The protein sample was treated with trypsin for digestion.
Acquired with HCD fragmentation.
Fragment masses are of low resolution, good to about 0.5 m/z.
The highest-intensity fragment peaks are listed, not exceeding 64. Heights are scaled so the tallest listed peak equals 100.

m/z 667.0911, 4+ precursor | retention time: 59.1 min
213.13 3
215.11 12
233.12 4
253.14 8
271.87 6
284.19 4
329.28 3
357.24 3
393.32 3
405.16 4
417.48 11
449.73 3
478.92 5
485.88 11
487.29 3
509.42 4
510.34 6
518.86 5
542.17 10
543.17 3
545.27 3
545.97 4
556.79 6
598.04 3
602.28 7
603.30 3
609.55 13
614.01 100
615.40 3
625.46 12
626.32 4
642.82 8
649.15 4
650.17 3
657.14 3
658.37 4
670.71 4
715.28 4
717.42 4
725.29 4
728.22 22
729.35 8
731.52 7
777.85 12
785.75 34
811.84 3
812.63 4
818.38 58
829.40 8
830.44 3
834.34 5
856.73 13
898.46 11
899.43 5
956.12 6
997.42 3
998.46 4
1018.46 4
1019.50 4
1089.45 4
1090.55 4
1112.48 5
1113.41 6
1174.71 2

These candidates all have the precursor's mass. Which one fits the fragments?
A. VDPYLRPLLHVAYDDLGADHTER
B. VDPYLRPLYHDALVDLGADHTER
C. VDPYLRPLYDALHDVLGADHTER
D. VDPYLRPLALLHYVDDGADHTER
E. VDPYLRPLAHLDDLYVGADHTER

Answer: C, VDPYLRPLYDALHDVLGADHTER.

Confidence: very high, 99%
Fragment matches: 405.16 y(3); 542.17 y(4); 728.22 y(6); 898.46 y(8); 997.42 y(9); 1112.48 y(10); 625.46 y(11)++; 417.48 y(11)+++; 717.42 y(13)++; 856.73 y(15)++; 785.75 y(20)+++; 215.11 b(2); 777.85 b(13)++; 284.19 a(3); 543.17 y(4) isotope; 729.35 y(6) isotope; 899.43 y(8) isotope